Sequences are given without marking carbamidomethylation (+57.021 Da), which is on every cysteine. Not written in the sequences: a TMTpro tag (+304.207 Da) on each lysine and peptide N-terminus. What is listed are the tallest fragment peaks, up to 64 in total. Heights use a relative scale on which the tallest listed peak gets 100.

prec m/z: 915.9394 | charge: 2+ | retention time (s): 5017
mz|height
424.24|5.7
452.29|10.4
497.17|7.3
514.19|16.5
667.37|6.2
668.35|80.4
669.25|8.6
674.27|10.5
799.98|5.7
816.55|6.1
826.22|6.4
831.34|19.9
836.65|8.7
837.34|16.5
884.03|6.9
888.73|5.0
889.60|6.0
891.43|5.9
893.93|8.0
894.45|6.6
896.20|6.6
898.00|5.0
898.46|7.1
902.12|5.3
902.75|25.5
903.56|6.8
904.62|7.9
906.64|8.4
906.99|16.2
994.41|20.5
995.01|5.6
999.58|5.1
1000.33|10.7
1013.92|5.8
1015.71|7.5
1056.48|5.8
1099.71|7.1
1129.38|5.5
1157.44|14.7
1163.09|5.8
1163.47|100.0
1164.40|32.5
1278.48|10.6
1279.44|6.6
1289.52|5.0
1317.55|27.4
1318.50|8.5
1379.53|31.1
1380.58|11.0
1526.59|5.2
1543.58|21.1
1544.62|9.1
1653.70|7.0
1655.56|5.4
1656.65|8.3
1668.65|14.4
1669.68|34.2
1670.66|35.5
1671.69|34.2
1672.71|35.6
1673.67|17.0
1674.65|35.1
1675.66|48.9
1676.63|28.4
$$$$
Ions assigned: 424.24: a1 | 452.29: b1 | 497.17: y4-NH3 | 514.19: y4 | 668.35: b3 | 669.25: b3+i | 674.27: y5 | 831.34: b4 | 837.34: y6 | 906.99: precursor-H2O(2+) | 994.41: b5 | 1000.33: y7 | 1157.44: b6 | 1163.47: y8 | 1164.40: y8+i | 1278.48: y9 | 1279.44: y9+i | 1289.52: a7 | 1317.55: b7 | 1318.50: b7+i | 1379.53: y10 | 1380.58: y10+i | 1526.59: b9-NH3 | 1543.58: b9 | 1544.62: b9+i | 1656.65: b10
Call: FTDYYYCPELR (prob. 99%)
Formula: C79[13C]7H120N16[15N]2O24S
Precursor error: +1.3 ppm
Backbone bonds with an ion: 9 of 10
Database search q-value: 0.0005
From protein: Kelch-like protein 10 (KLHL10, G7NIJ7)
Location: 147-157
Observed mass: 1829.864 Da
Residues the ladder does not order: P8-E9

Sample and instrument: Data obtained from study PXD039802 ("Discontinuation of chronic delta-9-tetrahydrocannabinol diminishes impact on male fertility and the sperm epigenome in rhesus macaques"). In terms of species, the sample is from Macaca mulatta. Experimental condition: run type: fraction series; material: seminal fluid; mixed conditions: pre-THC, moderate THC, heavy THC and post-discontinuation samples plus pooled reference. Digestion: trypsin. Instrument | Orbitrap Fusion. The fragment scans are low resolution (about ±0.5 m/z).